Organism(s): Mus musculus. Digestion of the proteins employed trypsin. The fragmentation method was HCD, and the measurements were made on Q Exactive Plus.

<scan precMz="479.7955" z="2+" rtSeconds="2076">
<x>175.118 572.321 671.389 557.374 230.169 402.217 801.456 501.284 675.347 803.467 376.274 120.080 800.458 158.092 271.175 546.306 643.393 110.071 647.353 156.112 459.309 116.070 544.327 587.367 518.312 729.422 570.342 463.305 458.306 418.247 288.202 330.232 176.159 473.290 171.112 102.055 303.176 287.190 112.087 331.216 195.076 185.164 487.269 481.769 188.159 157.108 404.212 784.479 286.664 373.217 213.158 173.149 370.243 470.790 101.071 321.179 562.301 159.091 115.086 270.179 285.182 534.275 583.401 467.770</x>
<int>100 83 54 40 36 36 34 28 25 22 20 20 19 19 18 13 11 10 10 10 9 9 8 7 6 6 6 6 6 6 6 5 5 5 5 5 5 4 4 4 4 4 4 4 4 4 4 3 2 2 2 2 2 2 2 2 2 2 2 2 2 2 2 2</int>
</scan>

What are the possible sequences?
(+229.16)-GDVAVIR [99%]

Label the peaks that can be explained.
175.12 y1; 288.20 y2; 458.31 y4; 557.37 y5; 287.19 b1; 402.22 b2; 501.28 b3; 572.32 b4; 671.39 b5; 784.48 b6; 157.11 y1-H2O; 158.09 y1-NH3; 271.18 y2-NH3; 370.24 y3-NH3; 473.29 a3; 544.33 a4; 643.39 a5; 470.79 precursor-H2O++; 171.11 int(VA); 185.16 int(VI-CO); 213.16 int(VI); 270.18 int(VAV); 112.09 imm. R-NH3; 230.17 intact tag

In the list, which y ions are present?
y1, y2, y4 and y5.